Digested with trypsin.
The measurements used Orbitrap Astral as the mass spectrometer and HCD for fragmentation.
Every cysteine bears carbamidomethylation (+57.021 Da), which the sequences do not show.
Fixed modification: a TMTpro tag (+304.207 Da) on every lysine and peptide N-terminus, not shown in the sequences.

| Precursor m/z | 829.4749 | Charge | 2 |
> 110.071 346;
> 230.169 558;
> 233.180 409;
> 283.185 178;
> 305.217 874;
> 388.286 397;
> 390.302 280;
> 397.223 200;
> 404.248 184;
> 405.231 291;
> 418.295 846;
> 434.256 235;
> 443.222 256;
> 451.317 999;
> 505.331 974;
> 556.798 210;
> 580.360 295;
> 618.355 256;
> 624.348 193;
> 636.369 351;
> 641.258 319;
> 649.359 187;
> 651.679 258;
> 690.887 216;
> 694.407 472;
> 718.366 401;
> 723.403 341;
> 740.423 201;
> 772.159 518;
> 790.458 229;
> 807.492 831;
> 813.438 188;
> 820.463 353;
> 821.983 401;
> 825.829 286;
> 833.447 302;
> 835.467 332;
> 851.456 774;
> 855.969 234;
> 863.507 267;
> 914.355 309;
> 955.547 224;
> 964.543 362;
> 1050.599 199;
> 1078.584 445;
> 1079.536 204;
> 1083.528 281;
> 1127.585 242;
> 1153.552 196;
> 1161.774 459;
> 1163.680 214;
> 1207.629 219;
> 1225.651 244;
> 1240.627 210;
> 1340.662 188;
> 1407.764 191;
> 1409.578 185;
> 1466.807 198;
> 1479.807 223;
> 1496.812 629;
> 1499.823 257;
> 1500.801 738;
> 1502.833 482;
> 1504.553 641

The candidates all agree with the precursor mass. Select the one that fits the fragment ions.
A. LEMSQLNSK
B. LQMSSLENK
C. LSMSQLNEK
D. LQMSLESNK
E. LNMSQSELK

Answer C: LSMSQLNEK. Looking at matched b and y ions, we get 3 for A, 9 for B, 13 for C, 4 for D and 3 for E.

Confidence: 99%
Peak labels: 451.32 (y1) | 505.33 (b2) | 418.30 (b1) | 807.49 (y4) | 851.46 (b5) | 694.41 (y3) | 1078.58 (b7) | 964.54 (b6) | 820.46 (precursor-H2O++) | 636.37 (b3) | 723.40 (b4) | 833.45 (b5-H2O) | 580.36 (y2) | 390.30 (a1) | 618.36 (b3-H2O) | 443.22 (int SQLN) | 790.46 (y4-NH3) | 1207.63 (b8) | 404.25 (y4++)